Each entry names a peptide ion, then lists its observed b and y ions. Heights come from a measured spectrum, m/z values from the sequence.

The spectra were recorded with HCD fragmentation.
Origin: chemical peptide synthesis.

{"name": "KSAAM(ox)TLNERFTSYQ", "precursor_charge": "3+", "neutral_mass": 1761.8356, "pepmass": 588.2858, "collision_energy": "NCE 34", "ms2": {"147.076": [100.0, "y1"], "216.134": [3.6, "b2"], "253.126": [3.6, "b5++"], "287.171": [3.0, "b3"], "303.649": [2.3, "b6++"], "310.140": [13.3, "y2"], "358.208": [6.0, "b4"], "397.172": [0.8, "y3"], "505.244": [3.1, "b5"], "559.785": [5.0, "b10++"], "579.283": [1.2, "y9++"], "606.292": [8.3, "b6"], "633.319": [2.5, "b11++"], "683.843": [8.8, "b12++"], "727.359": [21.8, "b13++"], "801.389": [2.4, "y6"], "808.891": [6.4, "b14++"], "833.419": [0.8, "b8"], "930.432": [1.6, "y7"], "962.461": [1.2, "b9"], "1044.474": [6.7, "y8"], "1157.559": [0.9, "y9"]}}

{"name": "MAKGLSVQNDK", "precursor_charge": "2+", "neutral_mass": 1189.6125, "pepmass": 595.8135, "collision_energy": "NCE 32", "ms2": {"147.113": [11.2, "y1"], "203.085": [11.7, "b2"], "262.140": [9.4, "y2"], "302.158": [0.8, "y5++"], "331.180": [7.0, "b3"], "344.197": [0.5, "b7++"], "376.183": [18.8, "y3"], "388.201": [14.0, "b4"], "408.226": [0.6, "b8++"], "465.247": [0.3, "b9++"], "494.775": [100.0, "y9++"], "501.285": [13.3, "b5"], "504.241": [16.0, "y4"], "522.761": [0.7, "b10++"], "530.293": [30.0, "y10++"], "588.317": [4.2, "b6"], "603.310": [11.6, "y5"], "687.386": [4.9, "b7"], "690.342": [43.7, "y6"], "803.426": [16.1, "y7"], "815.444": [3.0, "b8"], "860.447": [98.9, "y8"], "929.487": [1.7, "b9"], "988.542": [18.7, "y9"], "1044.514": [4.4, "b10"], "1059.579": [8.2, "y10"]}}

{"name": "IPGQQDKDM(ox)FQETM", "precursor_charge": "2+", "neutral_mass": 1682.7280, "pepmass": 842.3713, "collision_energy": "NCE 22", "ms2": {"150.058": [4.8, "y1"], "211.144": [7.1, "b2"], "251.106": [8.9, "y2"], "396.224": [6.0, "b4"], "508.207": [9.7, "y4"], "524.283": [5.6, "b5"], "639.310": [12.2, "b6"], "652.801": [21.2, "b11++"], "717.322": [88.9, "b12++"], "737.303": [6.2, "y12++"], "767.846": [83.5, "b13++"], "785.829": [100.0, "y13++"], "1029.467": [7.6, "b9"], "1160.460": [9.9, "y9"], "1176.535": [10.0, "b10"], "1304.594": [13.0, "b11"], "1433.637": [8.2, "b12"]}}

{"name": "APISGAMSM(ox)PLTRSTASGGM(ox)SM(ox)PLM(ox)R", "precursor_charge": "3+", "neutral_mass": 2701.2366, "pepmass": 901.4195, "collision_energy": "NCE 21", "ms2": {"169.097": [45.6, "b2"], "175.119": [14.1, "y1"], "282.181": [37.4, "b3"], "369.213": [42.5, "b4"], "426.235": [14.8, "b5"], "497.272": [30.4, "b6"], "532.291": [25.7, "y4"], "628.312": [35.1, "b7"], "759.376": [22.8, "b15++"], "794.895": [27.0, "b16++"], "815.871": [17.6, "y15++"], "838.411": [17.6, "b17++"], "862.380": [39.5, "b9"], "895.432": [93.8, "b19++"], "920.939": [81.5, "y17++"], "968.950": [19.2, "b20++"], "994.457": [38.5, "y18++"], "1037.973": [64.1, "y19++"], "1085.984": [23.1, "b22++"], "1103.493": [53.2, "y20++"], "1114.469": [25.6, "y10"], "1139.012": [24.7, "y21++"], "1167.523": [67.3, "y22++"], "1211.039": [100.0, "y23++"]}}

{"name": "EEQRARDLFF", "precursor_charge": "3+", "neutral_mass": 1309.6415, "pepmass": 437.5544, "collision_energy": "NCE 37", "ms2": {"166.086": [44.1, "y1"], "259.092": [0.9, "b2"], "272.130": [1.3, "b4++"], "313.155": [2.5, "y2"], "385.699": [8.4, "b6++"], "443.212": [100.0, "b7++"], "462.756": [0.6, "y7++"], "499.754": [10.8, "b8++"], "526.785": [2.4, "y8++"], "543.252": [1.3, "b4"], "573.289": [2.2, "b9++"], "591.307": [2.1, "y9++"], "614.289": [1.0, "b5"], "770.390": [0.5, "b6"], "998.501": [0.9, "b8"]}}

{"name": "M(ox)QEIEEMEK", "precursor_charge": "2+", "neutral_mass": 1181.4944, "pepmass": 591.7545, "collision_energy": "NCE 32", "ms2": {"147.113": [38.1, "y1"], "276.101": [70.6, "b2"], "276.155": [31.4, "y2"], "389.686": [5.3, "y6++"], "405.144": [42.8, "b3"], "407.196": [36.6, "y3"], "518.228": [22.0, "b4"], "518.237": [22.0, "y8++"], "536.238": [36.1, "y4"], "647.271": [24.7, "b5"], "665.281": [64.3, "y5"], "778.365": [100.0, "y6"], "907.408": [98.0, "y7"], "1035.466": [15.9, "y8"]}}

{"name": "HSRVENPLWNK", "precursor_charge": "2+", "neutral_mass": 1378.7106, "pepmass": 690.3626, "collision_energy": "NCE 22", "ms2": {"147.113": [17.6, "y1"], "261.156": [67.5, "y2"], "381.199": [5.3, "b3"], "410.707": [9.7, "b7++"], "447.235": [51.8, "y3"], "467.249": [36.0, "b8++"], "560.288": [53.7, "b9++"], "609.310": [31.4, "b5"], "617.310": [100.0, "b10++"], "621.833": [6.7, "y10++"], "657.372": [41.2, "y5"], "723.353": [45.9, "b6"], "771.415": [16.3, "y6"], "933.490": [83.0, "b8"], "999.526": [7.0, "y8"], "1119.569": [77.4, "b9"], "1233.612": [15.1, "b10"]}}

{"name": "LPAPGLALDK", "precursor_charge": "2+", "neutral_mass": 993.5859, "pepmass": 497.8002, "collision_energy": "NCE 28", "ms2": {"147.113": [6.9, "y1"], "211.144": [29.4, "b2"], "262.140": [2.1, "y2"], "282.181": [21.0, "b3"], "357.213": [25.3, "y7++"], "375.224": [1.5, "y3"], "392.732": [8.8, "y8++"], "441.258": [100.0, "y9++"], "446.261": [2.3, "y4"], "559.345": [1.1, "y5"], "616.366": [4.1, "y6"], "620.377": [2.1, "b7"], "713.419": [71.2, "y7"], "784.456": [36.6, "y8"], "848.488": [2.4, "b9"], "881.509": [17.7, "y9"]}}

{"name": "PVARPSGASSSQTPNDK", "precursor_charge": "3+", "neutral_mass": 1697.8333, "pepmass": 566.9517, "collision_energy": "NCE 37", "ms2": {"147.113": [32.2, "y1"], "197.128": [18.0, "b2"], "262.140": [22.0, "y2"], "368.709": [22.9, "b8++"], "376.183": [14.5, "y3"], "473.235": [100.0, "y4"], "574.283": [27.7, "y5"], "736.410": [19.0, "b8"], "751.863": [32.3, "y15++"], "789.374": [22.1, "y7"], "801.398": [33.6, "y16++"], "823.442": [26.1, "b9"], "876.406": [15.9, "y8"]}}

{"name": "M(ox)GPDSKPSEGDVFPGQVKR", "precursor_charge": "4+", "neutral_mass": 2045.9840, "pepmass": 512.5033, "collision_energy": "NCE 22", "ms2": {"175.119": [1.8, "y1"], "205.064": [30.3, "b2"], "265.674": [0.8, "y4++"], "302.117": [1.0, "b3"], "303.214": [2.5, "y2"], "310.855": [1.4, "y8+++"], "316.639": [0.7, "b6++"], "342.711": [48.7, "y6++"], "349.198": [0.8, "y9+++"], "365.165": [1.3, "b7++"], "368.205": [2.2, "y10+++"], "402.282": [4.2, "y3"], "408.681": [1.4, "b8++"], "411.219": [0.9, "y11+++"], "416.245": [18.6, "y7++"], "417.144": [10.7, "b4"], "465.780": [12.4, "y8++"], "472.581": [25.6, "y13+++"], "473.203": [2.2, "b9++"], "504.176": [3.4, "b5"], "515.279": [5.4, "y14+++"], "523.293": [7.1, "y9++"], "530.341": [4.1, "y4"], "544.290": [30.3, "y15+++"], "551.804": [23.8, "y10++"], "559.227": [19.6, "b11++"], "582.632": [15.4, "y16+++"], "587.362": [7.3, "y5"], "608.761": [18.7, "b12++"], "614.983": [100.0, "y17+++"], "616.325": [5.3, "y11++"], "632.271": [5.2, "b6"], "633.990": [37.8, "y18+++"], "659.841": [5.1, "y12++"], "682.295": [4.9, "b13++"], "684.415": [30.2, "y6"], "708.367": [15.6, "y13++"], "815.931": [1.5, "y15++"], "831.484": [1.9, "y7"], "1117.447": [1.2, "b11"], "1216.515": [2.2, "b12"]}}